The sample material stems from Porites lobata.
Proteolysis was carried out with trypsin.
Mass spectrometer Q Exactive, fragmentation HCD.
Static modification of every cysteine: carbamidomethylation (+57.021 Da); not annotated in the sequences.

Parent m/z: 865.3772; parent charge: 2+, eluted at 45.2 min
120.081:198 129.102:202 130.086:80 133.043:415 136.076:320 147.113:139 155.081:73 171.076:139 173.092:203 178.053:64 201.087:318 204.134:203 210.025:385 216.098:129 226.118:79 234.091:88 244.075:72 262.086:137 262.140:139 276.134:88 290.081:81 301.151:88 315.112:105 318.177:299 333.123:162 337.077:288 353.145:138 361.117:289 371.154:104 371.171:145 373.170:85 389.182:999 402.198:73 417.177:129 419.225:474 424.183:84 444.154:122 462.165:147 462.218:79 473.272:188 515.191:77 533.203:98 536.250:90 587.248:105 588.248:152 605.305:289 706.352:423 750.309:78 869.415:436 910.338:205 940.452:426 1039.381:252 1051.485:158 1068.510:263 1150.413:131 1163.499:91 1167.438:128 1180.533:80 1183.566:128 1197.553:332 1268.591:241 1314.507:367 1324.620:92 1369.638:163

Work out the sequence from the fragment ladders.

Precursor: m/z 865.3772; charge: 2+; neutral mass: 1728.740 Da.

Starting from water plus a proton (19.018), the y series reads from the C-terminus:
y1 147.113: +128.095 = K
y2 204.134: +57.021 = G
y3 318.177: +114.043 = N
y4 419.225: +101.048 = T
y5 605.305: +186.080 = W
y6 706.352: +101.047 = T
y7 869.415: +163.063 = Y
y8 940.452: +71.037 = A
y9 1068.510: +128.058 = Q
y10 1197.553: +129.043 = E
y11 1268.591: +71.038 = A
y12 1369.638: +101.047 = T
Delta mass, final y ion to intact peptide (MH+): 360.11 = an unread stretch

Take a proton (1.007) as the start and read the b series from the N-terminus:
b2 201.087: +200.080 = possibly A + E
b3 361.117: +160.030 = C(+57.02)
b4 462.165: +101.048 = T
b5 533.203: +71.038 = A

Together the steps give <200.080>CTAEQAYTWTNGK, with each open stretch written as its mass.

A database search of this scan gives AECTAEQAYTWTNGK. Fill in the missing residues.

200.080: AE, 200.080 by calculation
Its calculated mass is 1728.741 Da, and the precursor gives 1728.740.

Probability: 0.99
Peak assignments: 389.182: int. TWT; 419.225: y4; 869.415: y7; 940.452: y8; 706.352: y6; 133.043: immonium C(cam); 1197.553: y10; 136.076: immonium Y; 201.087: b2; 318.177: y3; 605.305: y5; 361.117: b3; 1068.510: y9; 1268.591: y11; 204.134: y2; 173.092: a2; 129.102: y1-H2O; 1369.638: y12; 333.123: a3; 1051.485: y9-NH3; 462.165: b4; 371.171: int. TWT-H2O; 147.113: y1; 262.086: int. CT; 216.098: int. TN; 444.154: b4-H2O; 533.203: b5; 301.151: y3-NH3; 234.091: int. CT-CO; 290.081: int. EC; 1180.533: y10-NH3; 130.086: y1-NH3; 462.218: y8-NH3^2; 515.191: b5-H2O; 402.198: y4-NH3; 244.075: int. CT-H2O